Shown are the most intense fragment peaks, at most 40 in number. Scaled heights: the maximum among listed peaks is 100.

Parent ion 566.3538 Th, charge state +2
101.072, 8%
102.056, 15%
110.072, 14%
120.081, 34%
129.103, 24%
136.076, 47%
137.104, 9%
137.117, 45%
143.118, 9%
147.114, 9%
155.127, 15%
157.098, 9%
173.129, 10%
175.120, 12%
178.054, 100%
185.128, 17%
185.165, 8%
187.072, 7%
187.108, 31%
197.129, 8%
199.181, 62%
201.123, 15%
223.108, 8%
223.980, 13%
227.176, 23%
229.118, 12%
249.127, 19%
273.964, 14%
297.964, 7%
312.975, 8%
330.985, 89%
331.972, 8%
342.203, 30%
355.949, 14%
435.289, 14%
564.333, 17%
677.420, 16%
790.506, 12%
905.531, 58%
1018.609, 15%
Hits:
  ILDLIESGK[+8.0142]K[+8.0142]	99%
Modified residues: a heavy SILAC label on K9 and a heavy SILAC label on K10 | Molecular formula: C38[13C]12H90N8[15N]4O16 | Error: +4.3 ppm | Bonds covered: 7 of 9 | Source protein: Aldehyde dehydrogenase 1A1 (ALDH1A1, P00352) | Position in protein: 354-363 | Observed mass: 1130.693 Da
Peak annotations:
y_1	155.127
y_4	435.289
y_5	564.333
y_6	677.420
y_7	790.506
y_8	905.531
y_9	1018.609
b_2	227.176
b_3	342.203
y_1-H2O	137.117
a_2	199.181
imm E	102.056

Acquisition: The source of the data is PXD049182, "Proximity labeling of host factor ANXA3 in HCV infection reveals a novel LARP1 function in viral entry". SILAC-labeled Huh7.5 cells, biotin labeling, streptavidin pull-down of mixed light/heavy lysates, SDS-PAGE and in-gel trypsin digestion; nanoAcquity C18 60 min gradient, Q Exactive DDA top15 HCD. Experimental condition: organism: Homo sapiens; hepatitis C virus; strain: Huh7.5; material: cell lysate streptavidin pull-down; extract: biotinylated proteins, streptavidin enrichment, in-gel trypsin digest. Proteins were cut into peptides with trypsin. MS instrument: Q Exactive | fragmentation: HCD.